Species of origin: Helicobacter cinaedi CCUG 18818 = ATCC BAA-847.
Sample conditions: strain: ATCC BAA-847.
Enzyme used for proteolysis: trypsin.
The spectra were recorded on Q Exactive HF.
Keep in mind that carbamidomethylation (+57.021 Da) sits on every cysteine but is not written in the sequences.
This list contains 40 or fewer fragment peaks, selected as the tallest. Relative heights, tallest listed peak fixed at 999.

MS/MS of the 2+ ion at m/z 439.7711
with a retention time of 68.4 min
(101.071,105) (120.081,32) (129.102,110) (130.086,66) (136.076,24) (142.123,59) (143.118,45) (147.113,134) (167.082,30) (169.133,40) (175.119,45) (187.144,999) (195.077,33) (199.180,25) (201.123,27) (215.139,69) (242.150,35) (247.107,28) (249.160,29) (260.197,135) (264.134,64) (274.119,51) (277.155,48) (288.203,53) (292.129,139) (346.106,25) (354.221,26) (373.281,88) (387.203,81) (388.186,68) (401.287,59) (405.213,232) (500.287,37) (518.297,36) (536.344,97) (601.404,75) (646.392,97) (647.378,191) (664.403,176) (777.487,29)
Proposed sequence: TIQYLLK, 0.99
Chemical formula: C42H71N9O11 | Precursor mass error: +0.4 ppm | Share of listed intensity explained: 75% | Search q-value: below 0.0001 | From protein: Multifunctional fusion protein (rpoB, A0ABN0B7Z4) | Observed mass: 877.528 Da
Assignments:
187.144 → a2
405.213 → internal IQY
647.378 → y5-17
664.403 → y5
292.129 → internal QY
260.197 → y2
147.113 → y1
129.102 → y1-18
101.071 → imm Q
536.344 → y4
373.281 → y3
215.139 → b2
130.086 → y1-17
264.134 → internal QY-28
277.155 → internal YL
518.297 → internal IQYL
242.150 → internal IQ
777.487 → y6
249.160 → internal YL-28
136.076 → imm Y